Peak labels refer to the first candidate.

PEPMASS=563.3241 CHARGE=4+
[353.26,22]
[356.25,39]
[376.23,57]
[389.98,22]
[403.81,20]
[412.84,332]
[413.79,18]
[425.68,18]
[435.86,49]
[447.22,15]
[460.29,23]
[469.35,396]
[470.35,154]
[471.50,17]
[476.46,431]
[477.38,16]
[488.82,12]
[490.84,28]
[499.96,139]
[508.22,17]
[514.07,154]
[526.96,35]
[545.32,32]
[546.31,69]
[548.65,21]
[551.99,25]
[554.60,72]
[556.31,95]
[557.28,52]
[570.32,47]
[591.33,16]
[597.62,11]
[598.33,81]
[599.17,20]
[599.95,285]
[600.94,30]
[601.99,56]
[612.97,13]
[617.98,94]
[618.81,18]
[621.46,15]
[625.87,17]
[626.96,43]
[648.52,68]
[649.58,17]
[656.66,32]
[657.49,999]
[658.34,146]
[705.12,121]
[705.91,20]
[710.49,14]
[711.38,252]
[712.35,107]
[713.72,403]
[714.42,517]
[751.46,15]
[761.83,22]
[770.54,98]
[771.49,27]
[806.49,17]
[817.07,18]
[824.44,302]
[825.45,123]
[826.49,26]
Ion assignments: y1 (376.23), y6^2 (499.96), y7^2 (556.31), y8^2 (599.95), y9^2 (657.49), y10^2 (713.72), y10^3 (476.46), y11^2 (770.54), y11^3 (514.07), b4 (598.33), b5 (711.38), b6 (824.44), b6^2 (412.84), b7^2 (469.35), b8^2 (526.96), b10^2 (626.96), b10-H2O^2 (617.98), b4 iso1 (599.17), b5 iso1 (712.35), b6 iso1 (825.45)
Proposed peptide: [+229.1629]-PVGDLLIDSLQDHIEK[+229.1629], 85%; [+229.1629]-PVGDLLIDSLQDHLEK[+229.1629], 15%
Leucine and isoleucine cannot be told apart here.
PTMs: a TMT 6/10/11-plex tag on the N-terminus and a TMT 6/10/11-plex tag on K16
Chemical formula: C95[13C]8H170N22[15N]2O31
Calculated monoisotopic mass: 2249.2673 Da
Precursor mass error: +0.0 ppm
Cleavages seen: 8 of 15
Observed mass: 2249.267 Da
Order taken from the database: P1-D4, Q11-E15

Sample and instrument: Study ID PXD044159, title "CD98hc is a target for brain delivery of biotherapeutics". The sample analysed here came from Homo sapiens. The protease here was trypsin. Mass spectrometer Orbitrap Fusion, fragmentation CID. Fragment m/z values are accurate only to about 0.5.